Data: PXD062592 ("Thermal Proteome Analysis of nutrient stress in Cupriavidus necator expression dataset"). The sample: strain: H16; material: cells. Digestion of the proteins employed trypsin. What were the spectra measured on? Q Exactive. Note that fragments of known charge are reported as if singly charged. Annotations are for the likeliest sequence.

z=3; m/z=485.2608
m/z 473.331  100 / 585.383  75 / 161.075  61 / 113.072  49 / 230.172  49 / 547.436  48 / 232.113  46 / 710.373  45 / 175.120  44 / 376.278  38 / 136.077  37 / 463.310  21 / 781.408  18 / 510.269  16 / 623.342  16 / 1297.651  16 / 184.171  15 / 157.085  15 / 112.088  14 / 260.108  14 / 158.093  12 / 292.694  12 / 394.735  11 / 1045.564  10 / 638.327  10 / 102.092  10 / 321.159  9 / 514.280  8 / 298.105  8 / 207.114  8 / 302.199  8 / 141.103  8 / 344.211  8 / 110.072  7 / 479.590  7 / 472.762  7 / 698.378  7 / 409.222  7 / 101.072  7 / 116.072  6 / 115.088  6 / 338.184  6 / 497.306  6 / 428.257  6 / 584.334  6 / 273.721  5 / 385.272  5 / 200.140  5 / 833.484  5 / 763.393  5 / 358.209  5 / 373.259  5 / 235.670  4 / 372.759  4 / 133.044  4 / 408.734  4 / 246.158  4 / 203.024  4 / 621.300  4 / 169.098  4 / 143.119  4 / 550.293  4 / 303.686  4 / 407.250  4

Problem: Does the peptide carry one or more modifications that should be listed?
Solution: Yes, a TMT 6/10/11-plex tag on the N-terminus.

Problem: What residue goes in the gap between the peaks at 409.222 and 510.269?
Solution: The difference is 101.047, which corresponds to threonine (T), residue mass 101.048.

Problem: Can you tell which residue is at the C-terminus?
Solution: R, that is, arginine.

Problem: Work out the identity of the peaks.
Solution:
101.07,immonium Q
112.09,immonium R-17
136.08,immonium Y
158.09,y1-17
175.12,y1
230.17,tag ion
321.16,y2-17
338.18,y2
358.21,b5(2+)
408.73,b6(2+)
409.22,y3
472.76,b7(2+)
479.59,prec-17(3+)
497.31,b3-17
510.27,y4
514.28,b8-18(2+)
550.29,b9-17(2+)
584.33,b4-17
621.30,y5-17
638.33,y5
698.38,b5-17
1045.56,b8

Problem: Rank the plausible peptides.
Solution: [+229.1629]-RAGSNTQTAYR
Confidence: firm

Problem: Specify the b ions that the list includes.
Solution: b5, b6, b7 and b8.

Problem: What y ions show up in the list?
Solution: y1, y2, y3, y4 and y5.

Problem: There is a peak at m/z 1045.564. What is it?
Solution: m/z 1045.564 = b8; the first 8 residues (RAGSNTQT), charge 1+.

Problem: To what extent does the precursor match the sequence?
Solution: Since the calculated m/z is 485.2618, the error works out to -2.1 ppm.